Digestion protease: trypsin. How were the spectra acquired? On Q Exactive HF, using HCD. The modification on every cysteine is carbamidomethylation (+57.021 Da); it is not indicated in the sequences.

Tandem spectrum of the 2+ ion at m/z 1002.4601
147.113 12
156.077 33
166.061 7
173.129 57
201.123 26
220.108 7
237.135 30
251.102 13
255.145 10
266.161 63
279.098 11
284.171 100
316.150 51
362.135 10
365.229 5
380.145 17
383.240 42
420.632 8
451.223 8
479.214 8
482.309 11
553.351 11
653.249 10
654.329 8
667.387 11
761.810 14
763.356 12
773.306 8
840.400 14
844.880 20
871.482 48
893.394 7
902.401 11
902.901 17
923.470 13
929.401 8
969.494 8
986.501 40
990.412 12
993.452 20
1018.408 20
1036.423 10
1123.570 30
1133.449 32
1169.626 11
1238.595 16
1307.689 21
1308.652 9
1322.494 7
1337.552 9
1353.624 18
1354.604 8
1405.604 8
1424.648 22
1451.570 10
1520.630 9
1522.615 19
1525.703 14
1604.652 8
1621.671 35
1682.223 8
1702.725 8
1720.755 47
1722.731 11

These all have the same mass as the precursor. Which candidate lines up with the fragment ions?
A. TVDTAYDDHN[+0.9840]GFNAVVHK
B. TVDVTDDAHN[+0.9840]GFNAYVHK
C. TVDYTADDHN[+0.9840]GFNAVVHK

Answer: C
b and y ions that find a matching peak: 24 for A, 10 for B and 28 for C.

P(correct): 99%
Assigned peaks:
- y2, 284.171
- y2-H2O, 266.161
- a2, 173.129
- b3, 316.150
- y8, 871.482
- b16, 1720.755
- y3, 383.240
- y9, 986.501
- b15, 1621.671
- b10, 1133.449
- y10, 1123.570
- internal-VH, 237.135
- b2, 201.123
- y13, 1424.648
- precursor-H2O++, 993.452
- y15++, 844.880
- b9, 1018.408
- b14, 1522.615
- y12, 1353.624
- y16++ 13C, 902.901
- internal-DYT, 380.145
- y11, 1238.595
- y14, 1525.703
- b14++, 761.810
- internal-DY-CO, 251.102
- y1, 147.113
- y14++, 763.356
- a9, 990.412
- y6, 667.387
- y16++, 902.401
- internal-DY, 279.098
- y4, 482.309
- y5, 553.351
- b13, 1451.570
- internal-DYT-H2O, 362.135
- b12, 1337.552
- b4, 479.214
- b17++, 929.401
- b15-NH3, 1604.652
- y9-NH3, 969.494
- b16-H2O, 1702.725
- y16-H2O++, 893.394
- y3-H2O, 365.229